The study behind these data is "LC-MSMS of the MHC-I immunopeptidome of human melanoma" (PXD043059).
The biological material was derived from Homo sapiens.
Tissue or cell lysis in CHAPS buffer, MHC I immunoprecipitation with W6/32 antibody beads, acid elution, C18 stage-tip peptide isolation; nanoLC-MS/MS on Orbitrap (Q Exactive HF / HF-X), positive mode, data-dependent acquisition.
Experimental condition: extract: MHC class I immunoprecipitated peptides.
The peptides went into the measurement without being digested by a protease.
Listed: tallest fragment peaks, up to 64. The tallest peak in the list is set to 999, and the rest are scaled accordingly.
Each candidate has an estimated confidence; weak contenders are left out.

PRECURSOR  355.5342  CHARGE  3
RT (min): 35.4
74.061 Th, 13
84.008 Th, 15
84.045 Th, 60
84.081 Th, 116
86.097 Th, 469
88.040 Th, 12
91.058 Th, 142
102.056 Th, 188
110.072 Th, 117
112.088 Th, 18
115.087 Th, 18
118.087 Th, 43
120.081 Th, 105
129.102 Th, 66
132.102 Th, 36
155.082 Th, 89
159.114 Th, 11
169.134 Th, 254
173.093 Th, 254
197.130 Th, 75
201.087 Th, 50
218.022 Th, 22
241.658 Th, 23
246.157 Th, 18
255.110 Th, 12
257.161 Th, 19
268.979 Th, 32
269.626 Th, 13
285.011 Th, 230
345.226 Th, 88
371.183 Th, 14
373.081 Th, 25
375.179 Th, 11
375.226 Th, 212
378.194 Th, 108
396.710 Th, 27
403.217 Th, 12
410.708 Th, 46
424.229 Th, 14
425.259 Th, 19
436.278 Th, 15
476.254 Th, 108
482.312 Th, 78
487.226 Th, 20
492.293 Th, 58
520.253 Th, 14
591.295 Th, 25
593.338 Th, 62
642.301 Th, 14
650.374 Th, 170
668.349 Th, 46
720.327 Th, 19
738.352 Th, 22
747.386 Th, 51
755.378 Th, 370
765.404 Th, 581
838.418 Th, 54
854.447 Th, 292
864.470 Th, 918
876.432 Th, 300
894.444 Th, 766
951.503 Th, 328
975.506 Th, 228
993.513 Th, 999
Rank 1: LPVSNERHL
Probability correct: 99%
Formula: C46H77N15O14 | Monoisotopic mass: 1063.5774 Da | Matched intensity: 25% | Cleavages seen: 6 of 8 | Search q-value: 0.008 | From protein: Intermembrane lipid transfer protein VPS13D (VPS13D, Q5THJ4) | Residues: 2456-2464 | Species: Homo sapiens | Residues the ladder does not order: N5-E6, R7-H8
Matched peaks: 132.102 (y1), 425.259 (y3), 668.349 (y5), 755.378 (y6), 378.194 (y6++), 854.447 (y7), 951.503 (y8), 476.254 (y8++), 738.352 (y6-NH3), 487.226 (internal SNER), 84.045 (immonium E-H2O), 86.097 (immonium L/I), 102.056 (immonium E), 110.072 (immonium H), 112.088 (immonium R-NH3)